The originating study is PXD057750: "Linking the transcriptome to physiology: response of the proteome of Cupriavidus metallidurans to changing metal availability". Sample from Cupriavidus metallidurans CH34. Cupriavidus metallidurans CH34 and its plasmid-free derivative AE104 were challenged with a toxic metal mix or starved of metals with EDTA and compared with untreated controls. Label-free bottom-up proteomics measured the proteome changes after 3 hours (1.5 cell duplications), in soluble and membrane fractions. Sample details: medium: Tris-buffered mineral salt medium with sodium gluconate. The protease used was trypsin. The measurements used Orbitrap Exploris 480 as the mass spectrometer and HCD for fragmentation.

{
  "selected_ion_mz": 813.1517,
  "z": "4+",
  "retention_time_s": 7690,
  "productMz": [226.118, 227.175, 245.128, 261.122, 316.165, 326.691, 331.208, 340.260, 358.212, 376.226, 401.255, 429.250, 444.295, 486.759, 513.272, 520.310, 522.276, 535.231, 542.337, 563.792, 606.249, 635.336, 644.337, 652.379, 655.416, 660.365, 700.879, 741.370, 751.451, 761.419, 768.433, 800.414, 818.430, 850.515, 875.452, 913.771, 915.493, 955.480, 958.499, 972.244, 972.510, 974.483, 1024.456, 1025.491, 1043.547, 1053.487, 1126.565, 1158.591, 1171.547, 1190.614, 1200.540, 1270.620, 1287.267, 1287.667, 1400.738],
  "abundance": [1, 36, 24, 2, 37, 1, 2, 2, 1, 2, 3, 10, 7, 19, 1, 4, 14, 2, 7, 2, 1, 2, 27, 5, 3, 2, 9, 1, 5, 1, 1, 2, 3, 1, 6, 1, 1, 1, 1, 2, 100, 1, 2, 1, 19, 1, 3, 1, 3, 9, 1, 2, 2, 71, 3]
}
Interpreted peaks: 520.310 = y4; 768.433 = y6; 915.493 = y7; 1158.591 = y9; 1200.540 = y22++; 652.379 = b6; 326.691 = b6++; 751.451 = b7; 376.226 = b7++; 850.515 = b8; 226.118 = b4-NH3++
Suggested sequence: DRPVLAVVAC(cam)GGAFHDGPGSQQDFFTPYLK (about even)
Measured neutral mass: 3248.578 Da